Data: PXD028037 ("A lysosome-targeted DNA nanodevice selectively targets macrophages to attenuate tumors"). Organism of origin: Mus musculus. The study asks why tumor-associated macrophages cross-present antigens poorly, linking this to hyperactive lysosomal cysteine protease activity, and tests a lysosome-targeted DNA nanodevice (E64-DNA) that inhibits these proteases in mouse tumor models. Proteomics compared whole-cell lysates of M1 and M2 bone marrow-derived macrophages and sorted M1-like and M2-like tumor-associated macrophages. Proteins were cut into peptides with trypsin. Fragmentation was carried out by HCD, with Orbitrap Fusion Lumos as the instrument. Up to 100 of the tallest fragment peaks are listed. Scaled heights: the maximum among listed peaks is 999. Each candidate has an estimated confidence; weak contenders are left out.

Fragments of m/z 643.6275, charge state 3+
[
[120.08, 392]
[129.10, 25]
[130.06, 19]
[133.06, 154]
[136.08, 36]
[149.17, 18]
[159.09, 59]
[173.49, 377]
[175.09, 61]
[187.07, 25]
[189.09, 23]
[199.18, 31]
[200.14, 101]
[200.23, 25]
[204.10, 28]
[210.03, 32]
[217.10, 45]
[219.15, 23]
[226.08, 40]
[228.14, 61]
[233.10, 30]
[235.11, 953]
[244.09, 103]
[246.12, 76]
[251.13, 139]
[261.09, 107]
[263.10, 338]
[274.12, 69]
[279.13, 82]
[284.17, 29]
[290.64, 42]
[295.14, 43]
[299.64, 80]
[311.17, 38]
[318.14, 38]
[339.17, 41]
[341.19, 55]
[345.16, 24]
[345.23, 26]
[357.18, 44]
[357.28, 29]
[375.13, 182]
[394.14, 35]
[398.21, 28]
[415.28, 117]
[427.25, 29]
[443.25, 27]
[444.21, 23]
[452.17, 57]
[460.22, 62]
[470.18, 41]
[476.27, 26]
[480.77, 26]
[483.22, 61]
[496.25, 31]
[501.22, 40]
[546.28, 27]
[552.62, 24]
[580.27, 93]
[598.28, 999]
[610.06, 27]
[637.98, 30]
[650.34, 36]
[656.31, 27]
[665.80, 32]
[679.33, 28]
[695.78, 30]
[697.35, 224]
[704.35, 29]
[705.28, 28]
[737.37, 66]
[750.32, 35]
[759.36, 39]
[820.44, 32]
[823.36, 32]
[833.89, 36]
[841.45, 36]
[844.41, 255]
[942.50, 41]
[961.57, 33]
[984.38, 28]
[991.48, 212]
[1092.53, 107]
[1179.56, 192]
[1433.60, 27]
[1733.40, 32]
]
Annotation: {"284.17": "y2 +HK", "341.19": "y3 +G", "501.22": "y4 +C(+57.02)", "598.28": "y5 +P", "299.64": "y5++", "697.35": "y6 +V", "844.41": "y7 +F", "991.48": "y8 +F", "496.25": "y8++", "1092.53": "y9 +T", "1179.56": "y10 +S", "833.89": "y14++", "263.10": "b2 +DF", "394.14": "b3 +M", "750.32": "b6 +ENI", "129.10": "y1-H2O", "759.36": "y13-H2O++", "235.11": "a2", "189.09": "int ST", "200.14": "int NI-CO", "226.08": "int EN-H2O", "228.14": "int NI", "233.10": "int ME-CO", "244.09": "int EN", "261.09": "int ME", "295.14": "int FF", "339.17": "int ENI-H2O", "357.18": "int ENI", "375.13": "int MEN", "444.21": "int ENIS", "452.17": "int PC(+57.02)GH", "483.22": "int STFF", "120.08": "imm. F"}
Possible sequences:
* DFMENISTFFVPC(+57.02)GHK, probability 0.99
Mods: carbamidomethylation on C13
Molecular formula: C87H125N21O25S2
Calculated monoisotopic mass: 1927.8597 Da
Precursor mass error: +0.5 ppm